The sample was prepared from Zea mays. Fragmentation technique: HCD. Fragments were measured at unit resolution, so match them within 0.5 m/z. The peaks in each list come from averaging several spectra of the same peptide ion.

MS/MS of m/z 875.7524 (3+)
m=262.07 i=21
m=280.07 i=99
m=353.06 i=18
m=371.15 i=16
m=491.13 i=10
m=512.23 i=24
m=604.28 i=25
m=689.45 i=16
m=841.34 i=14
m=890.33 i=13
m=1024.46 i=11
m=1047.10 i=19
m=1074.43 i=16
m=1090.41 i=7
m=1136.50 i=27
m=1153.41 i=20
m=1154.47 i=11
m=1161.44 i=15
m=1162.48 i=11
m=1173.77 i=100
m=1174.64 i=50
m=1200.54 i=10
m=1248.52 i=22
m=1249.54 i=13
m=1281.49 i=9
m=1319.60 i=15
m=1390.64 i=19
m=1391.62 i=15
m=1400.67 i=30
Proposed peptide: AHAPGVYPDDLVAASSSPGGGDKDVDK (probable)
Mods: none; Molecular formula: C112H173N31O42; Bond coverage: 12 of 26; Stretches of unproven order: A1-A3, P4-V6, Y7-D10, S17-P18, G19-D22, K23-V25, D26-K27
Fragment ions: 1173.77 [y24(2+)], 280.07 [b3], 1136.50 [b11], 604.28 [y5], 512.23 [b10(2+)], 1248.52 [y13], 262.07 [y2], 1390.64 [y15], 1047.10 [y21(2+)], 1074.43 [y11], 689.45 [b14(2+)], 1161.44 [y12], 1319.60 [y14], 1391.62 [y15 isotope], 890.33 [y9], 1249.54 [y13 isotope], 1162.48 [y12 isotope], 1200.54 [y25-NH3(2+) or y25-H2O(2+)]